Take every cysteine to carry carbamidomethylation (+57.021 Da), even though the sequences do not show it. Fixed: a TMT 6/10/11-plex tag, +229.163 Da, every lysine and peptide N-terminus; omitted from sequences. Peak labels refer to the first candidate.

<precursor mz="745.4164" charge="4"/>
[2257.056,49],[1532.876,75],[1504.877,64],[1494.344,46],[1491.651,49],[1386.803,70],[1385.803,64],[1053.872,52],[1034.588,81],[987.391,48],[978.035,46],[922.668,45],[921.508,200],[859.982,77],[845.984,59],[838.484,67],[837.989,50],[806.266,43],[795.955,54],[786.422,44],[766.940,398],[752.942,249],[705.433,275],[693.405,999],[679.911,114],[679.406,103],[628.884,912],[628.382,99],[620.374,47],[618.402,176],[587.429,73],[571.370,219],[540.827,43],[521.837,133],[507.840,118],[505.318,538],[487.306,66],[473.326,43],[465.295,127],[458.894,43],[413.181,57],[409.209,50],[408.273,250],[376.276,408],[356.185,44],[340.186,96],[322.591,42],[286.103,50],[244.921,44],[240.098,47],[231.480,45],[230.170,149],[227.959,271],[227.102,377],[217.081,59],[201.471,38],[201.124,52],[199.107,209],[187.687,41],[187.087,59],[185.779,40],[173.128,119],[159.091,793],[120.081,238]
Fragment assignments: 376.276 (y1 +K); 505.318 (y2 +E); 618.402 (y3 +I); 705.433 (y4 +S); 921.508 (y6 +SE); 1034.588 (y7 +I); 587.429 (b1 +K); 408.273 (b3(2+) +LD); 465.295 (b4(2+) +N); 521.837 (b5(2+) +I); 571.370 (b6(2+) +V); 628.884 (b7(2+) +D); 1385.803 (b8 +E); 693.405 (b8(2+)); 1532.876 (b9 +F); 766.940 (b9(2+)); 859.982 (b10(2+) +W); 487.306 (y2-18); 620.374 (b7-17(2+)); 1504.877 (a9); 173.128 (internal IS-28); 199.107 (internal PE-28); 201.124 (internal IS); 217.081 (internal SE); 227.102 (internal PE); 340.186 (internal PEI); 413.181 (internal WPE); 120.081 (imm. F); 159.091 (imm. W); 230.170 (whole tag); 1386.803 (b8 13C)
Ranking:
1) KLDNIVDEFWPEISESIEK	99%
Modifications: only the fixed ones
Formula: C128[13C]12H219N26[15N]3O41
Precursor error: +3.6 ppm
Bond coverage: 15 of 18
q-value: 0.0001
From protein: 26S proteasome non-ATPase regulatory subunit 1 (Rpn2, Q9V3P6)
Residues: 27-45
Neutral mass: 2977.636 Da
Order not shown by the fragments: L2-D3, P11-E12, S14-E15

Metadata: Derived from Drosophila melanogaster. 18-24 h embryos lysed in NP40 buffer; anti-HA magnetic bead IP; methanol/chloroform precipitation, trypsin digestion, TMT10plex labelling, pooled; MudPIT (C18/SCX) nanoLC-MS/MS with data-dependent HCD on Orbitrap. The sample: material: embryos; time: 18-24 h after egg laying; extract: anti-HA immunoprecipitation; mixed conditions: BRWD3-HA IP and Oregon-R control IP, 3 replicates each. Peptides were produced with trypsin as the protease. Peptides were fragmented with HCD and the spectra were recorded on Orbitrap Fusion.